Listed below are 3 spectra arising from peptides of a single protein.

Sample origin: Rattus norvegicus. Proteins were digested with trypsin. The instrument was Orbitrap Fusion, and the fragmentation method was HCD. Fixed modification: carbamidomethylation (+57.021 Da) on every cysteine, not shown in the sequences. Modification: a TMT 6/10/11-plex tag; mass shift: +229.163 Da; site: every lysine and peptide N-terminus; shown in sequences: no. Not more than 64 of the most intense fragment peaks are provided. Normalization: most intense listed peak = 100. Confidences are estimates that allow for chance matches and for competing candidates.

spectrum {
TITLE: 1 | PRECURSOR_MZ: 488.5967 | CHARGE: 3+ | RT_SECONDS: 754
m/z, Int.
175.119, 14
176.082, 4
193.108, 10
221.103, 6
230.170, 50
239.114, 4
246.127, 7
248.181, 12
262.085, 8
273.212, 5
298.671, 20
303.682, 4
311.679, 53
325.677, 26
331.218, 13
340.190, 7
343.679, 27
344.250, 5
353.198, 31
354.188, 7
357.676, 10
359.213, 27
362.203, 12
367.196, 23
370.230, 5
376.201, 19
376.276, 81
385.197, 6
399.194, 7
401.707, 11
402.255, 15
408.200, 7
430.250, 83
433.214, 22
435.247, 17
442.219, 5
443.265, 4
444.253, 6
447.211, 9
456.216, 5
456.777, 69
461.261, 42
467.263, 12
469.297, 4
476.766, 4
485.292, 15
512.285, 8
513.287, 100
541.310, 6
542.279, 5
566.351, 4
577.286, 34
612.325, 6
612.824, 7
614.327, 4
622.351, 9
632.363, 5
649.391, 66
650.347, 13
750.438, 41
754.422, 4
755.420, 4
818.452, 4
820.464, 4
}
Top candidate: EAM[+15.9949]HTCLK
Estimated confidence: 99%
Annotation: {"376.276": "y1", "649.391": "y3", "750.438": "y4", "444.253": "y5²⁺", "359.213": "b1", "430.250": "b2", "577.286": "b3", "357.676": "b4²⁺", "408.200": "b5²⁺", "632.363": "y3-NH3", "435.247": "y5-H2O²⁺", "513.287": "b3-CH4SO", "650.347": "b4-CH4SO", "399.194": "b5-H2O²⁺", "331.218": "a1", "402.255": "a2", "467.263": "parent-CH4SO³⁺", "230.170": "cleaved tag"}

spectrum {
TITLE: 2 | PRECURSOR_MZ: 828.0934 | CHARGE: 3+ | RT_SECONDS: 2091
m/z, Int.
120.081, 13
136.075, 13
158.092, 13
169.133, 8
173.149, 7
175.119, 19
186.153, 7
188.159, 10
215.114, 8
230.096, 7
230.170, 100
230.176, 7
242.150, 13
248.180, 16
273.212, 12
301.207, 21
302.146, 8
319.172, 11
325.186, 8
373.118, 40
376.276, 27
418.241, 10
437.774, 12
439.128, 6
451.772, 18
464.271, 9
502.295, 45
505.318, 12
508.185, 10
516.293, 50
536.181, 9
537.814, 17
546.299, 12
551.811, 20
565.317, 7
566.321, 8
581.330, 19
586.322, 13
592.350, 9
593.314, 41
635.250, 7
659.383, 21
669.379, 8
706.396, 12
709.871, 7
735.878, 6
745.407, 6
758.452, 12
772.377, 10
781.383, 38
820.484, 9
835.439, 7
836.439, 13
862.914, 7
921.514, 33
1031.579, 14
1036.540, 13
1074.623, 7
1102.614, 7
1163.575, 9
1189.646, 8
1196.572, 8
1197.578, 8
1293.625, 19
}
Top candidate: GKEEEASPCDYVLQVSGR
Estimated confidence: 99%
Annotation: {"175.119": "y1", "319.172": "y3", "418.241": "y4", "546.299": "y5", "659.383": "y6", "758.452": "y7", "921.514": "y8", "1036.540": "y9", "1196.572": "y10", "1293.625": "y11", "451.772": "b4²⁺", "1031.579": "b5", "516.293": "b5²⁺", "1102.614": "b6", "551.811": "b6²⁺", "1189.646": "b7", "781.383": "b10²⁺", "862.914": "b11²⁺", "158.092": "y1-NH3", "215.114": "y2-NH3", "302.146": "y3-NH3", "586.322": "b7-H2O²⁺", "772.377": "b10-H2O²⁺", "1074.623": "a6", "373.118": "PCD internal", "439.128": "CDY internal", "536.181": "PCDY internal", "635.250": "PCDYV internal", "136.075": "Imm-Y", "230.170": "cleaved tag", "1197.578": "y10 isotope"}

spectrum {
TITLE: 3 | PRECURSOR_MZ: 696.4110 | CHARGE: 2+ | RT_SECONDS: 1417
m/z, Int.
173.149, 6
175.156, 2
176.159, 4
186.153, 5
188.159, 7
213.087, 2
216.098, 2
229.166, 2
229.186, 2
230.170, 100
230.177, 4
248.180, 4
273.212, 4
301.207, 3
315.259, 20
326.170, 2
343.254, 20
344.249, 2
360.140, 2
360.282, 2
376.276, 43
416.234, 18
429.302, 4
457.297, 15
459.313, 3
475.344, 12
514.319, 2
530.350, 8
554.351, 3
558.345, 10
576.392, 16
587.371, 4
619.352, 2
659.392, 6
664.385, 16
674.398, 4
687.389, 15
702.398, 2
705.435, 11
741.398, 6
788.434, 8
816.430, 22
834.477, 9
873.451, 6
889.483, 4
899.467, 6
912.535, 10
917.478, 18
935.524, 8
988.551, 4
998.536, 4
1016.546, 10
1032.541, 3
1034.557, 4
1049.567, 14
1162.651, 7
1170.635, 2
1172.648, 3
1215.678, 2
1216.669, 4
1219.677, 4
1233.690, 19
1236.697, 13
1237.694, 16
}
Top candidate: LNTEETVK
Estimated confidence: 99%
Annotation: {"376.276": "y1", "475.344": "y2", "576.392": "y3", "705.435": "y4", "834.477": "y5", "935.524": "y6", "1049.567": "y7", "343.254": "b1", "457.297": "b2", "558.345": "b3", "687.389": "b4", "816.430": "b5", "917.478": "b6", "1016.546": "b7", "1032.541": "y7-NH3", "899.467": "b6-H2O", "998.536": "b7-H2O", "315.259": "a1", "429.302": "a2", "530.350": "a3", "659.392": "a4", "788.434": "a5", "889.483": "a6", "988.551": "a7", "216.098": "NT internal", "360.140": "TEE internal", "230.170": "cleaved tag"}

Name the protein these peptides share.
Phosphatidylinositol 4,5-bisphosphate 3-kinase catalytic subunit beta isoform (Pik3cb, Q9Z1L0).

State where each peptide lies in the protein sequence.
GKEEEASPCDYVLQVSGR (236-253), LNTEETVK (343-350), EAMHTCLK (740-747).

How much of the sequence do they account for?
The peptides include 34 of the 1070 residues of the protein (3%).